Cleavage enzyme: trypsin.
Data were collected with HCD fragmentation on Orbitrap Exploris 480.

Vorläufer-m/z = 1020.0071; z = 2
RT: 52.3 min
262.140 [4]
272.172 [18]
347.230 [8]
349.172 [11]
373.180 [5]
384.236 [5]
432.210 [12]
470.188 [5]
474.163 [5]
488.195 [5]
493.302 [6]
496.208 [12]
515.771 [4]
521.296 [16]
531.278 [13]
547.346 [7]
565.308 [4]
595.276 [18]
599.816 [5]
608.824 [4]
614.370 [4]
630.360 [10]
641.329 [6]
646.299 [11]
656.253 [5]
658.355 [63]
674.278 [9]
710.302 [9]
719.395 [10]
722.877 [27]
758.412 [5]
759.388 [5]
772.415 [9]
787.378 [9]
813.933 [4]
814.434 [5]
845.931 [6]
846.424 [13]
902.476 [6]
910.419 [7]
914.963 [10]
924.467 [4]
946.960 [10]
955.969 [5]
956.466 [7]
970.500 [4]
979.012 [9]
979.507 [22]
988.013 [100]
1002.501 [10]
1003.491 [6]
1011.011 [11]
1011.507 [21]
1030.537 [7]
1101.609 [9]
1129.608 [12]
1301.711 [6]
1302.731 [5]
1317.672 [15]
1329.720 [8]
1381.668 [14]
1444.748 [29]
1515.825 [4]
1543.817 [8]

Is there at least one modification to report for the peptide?
Yes, the following: oxidation on M14.

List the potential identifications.
1. RLNHHPFQVSIDVM[Oxidation]SDK	99%

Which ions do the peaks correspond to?
262.140 y2; 349.172 y3; 384.236 b3; 432.210 y4-CH4SO; 493.302 a4; 496.208 y4; 515.771 b8^2+; 521.296 b4; 531.278 y5-CH4SO; 565.308 b9^2+; 595.276 y5; 599.816 b10-H2O^2+; 608.824 b10^2+; 630.360 a5; 641.329 b5-NH3; 658.355 b5; 710.302 y6; 722.877 b12^2+; 759.388 y7-CH4SO; 772.415 b13^2+; 845.931 b14^2+; 846.424 y8-CH4SO; 902.476 b7; 910.419 y8; 946.960 b16^2+; 988.013 parent-CH4SO^2+; 1011.011 parent-H2O^2+; 1011.507 parent-NH3^2+; 1030.537 b8; 1101.609 a9; 1129.608 b9; 1317.672 y12-CH4SO; 1329.720 b11; 1381.668 y12; 1444.748 b12; 1515.825 a13; 1543.817 b13

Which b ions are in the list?
b3, b4, b5, b7, b8, b9, b10, b11, b12, b13, b14 and b16.

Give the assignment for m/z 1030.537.
What appears at m/z 1030.537 is b8, namely the first 8 residues (RLNHHPFQ), charge 1+.

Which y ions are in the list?
y2, y3, y4, y5, y6, y8 and y12.